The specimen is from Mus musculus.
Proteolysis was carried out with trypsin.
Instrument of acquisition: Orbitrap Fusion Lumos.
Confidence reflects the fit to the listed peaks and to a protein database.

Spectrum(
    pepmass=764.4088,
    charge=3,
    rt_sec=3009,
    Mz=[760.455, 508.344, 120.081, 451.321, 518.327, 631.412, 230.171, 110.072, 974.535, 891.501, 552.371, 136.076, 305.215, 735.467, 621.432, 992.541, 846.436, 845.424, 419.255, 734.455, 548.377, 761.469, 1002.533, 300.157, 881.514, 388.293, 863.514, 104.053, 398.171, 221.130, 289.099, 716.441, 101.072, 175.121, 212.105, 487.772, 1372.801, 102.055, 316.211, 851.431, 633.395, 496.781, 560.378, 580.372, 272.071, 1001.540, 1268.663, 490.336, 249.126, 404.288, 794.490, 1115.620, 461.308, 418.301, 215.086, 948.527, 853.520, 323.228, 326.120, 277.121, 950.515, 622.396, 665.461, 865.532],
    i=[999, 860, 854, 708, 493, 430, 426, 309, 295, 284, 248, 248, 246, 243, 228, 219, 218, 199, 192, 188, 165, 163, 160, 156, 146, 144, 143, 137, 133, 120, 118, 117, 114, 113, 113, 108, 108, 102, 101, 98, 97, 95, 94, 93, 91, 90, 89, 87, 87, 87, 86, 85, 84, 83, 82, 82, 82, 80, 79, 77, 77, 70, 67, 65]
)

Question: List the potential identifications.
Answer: (+304.21)-NVLEMTFEC(+57.02)QNLGK(+304.21) (99%)

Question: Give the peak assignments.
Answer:
y1 451.321
y2 508.344
y3 621.432
y4 735.467
y5 863.514
b1 419.255
b2 518.327
b3 631.412
b4 760.455
b5 891.501
b6 992.541
b8 1268.663
b6-H2O 974.535
a2 490.336
TF-CO internal 221.130
TF internal 249.126
FE internal 277.121
C(+57.02)Q internal 289.099
imm(Q) 101.072
imm(E) 102.055
imm(M) 104.053
imm(F) 120.081
cleaved tag 305.215

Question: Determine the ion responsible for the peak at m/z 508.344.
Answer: The peak at m/z 508.344 is assigned to y2, which represents the last 2 residues (GK), charge 1+.

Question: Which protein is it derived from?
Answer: DENN domain-containing protein 5A (Dennd5a, Q6PAL8), residues 994 to 1007.

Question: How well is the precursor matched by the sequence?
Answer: Referenced to the computed m/z of 764.4055, the error is +4.3 ppm.

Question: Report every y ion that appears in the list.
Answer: y1, y2, y3, y4 and y5.